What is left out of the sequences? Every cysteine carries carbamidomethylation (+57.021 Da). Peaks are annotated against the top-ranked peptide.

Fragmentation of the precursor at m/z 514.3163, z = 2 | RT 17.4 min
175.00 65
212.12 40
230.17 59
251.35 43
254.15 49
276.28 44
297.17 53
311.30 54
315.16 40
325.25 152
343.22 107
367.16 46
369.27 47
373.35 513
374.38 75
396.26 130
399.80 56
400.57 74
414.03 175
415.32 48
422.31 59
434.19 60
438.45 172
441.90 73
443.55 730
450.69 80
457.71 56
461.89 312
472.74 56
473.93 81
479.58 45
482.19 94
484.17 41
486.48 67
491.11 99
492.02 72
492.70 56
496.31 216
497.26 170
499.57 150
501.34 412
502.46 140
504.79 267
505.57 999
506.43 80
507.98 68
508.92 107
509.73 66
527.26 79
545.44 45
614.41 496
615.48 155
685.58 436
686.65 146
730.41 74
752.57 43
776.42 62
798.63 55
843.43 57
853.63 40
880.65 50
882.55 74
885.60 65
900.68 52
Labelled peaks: {"y(1)": 175.00, "y(2)": 276.28, "y(3)": 373.35, "y(4)": 501.34, "y(5)": 614.41, "y(6)": 685.58, "y(7)": 798.63, "y(8)": 885.60, "y(8)++": 443.55, "b(3)": 230.17, "b(4)": 343.22, "b(5)": 414.03, "b(6)": 527.26, "b(8)": 752.57, "b(9)": 853.63, "b(3)-H2O": 212.12, "b(4)-H2O": 325.25, "b(5)-H2O": 396.26, "a(4)": 315.16, "precursor-H2O++": 505.57, "y(3) M+1": 374.38, "y(4) M+1": 502.46, "y(5) M+1": 615.48, "y(6) M+1": 686.65}
Best hit: AASLALKPTR (0.99)
Molecular formula: C45H82N14O13
Error: -0.5 ppm
Bonds covered: 8 of 9
Observed mass: 1026.618 Da
Order not fixed by the main ion series: none

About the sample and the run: Sample conditions: organism: Glycine max. Digested with trypsin. Analysis was carried out on LTQ Orbitrap. MS2 resolution: low (0.5 m/z tolerance).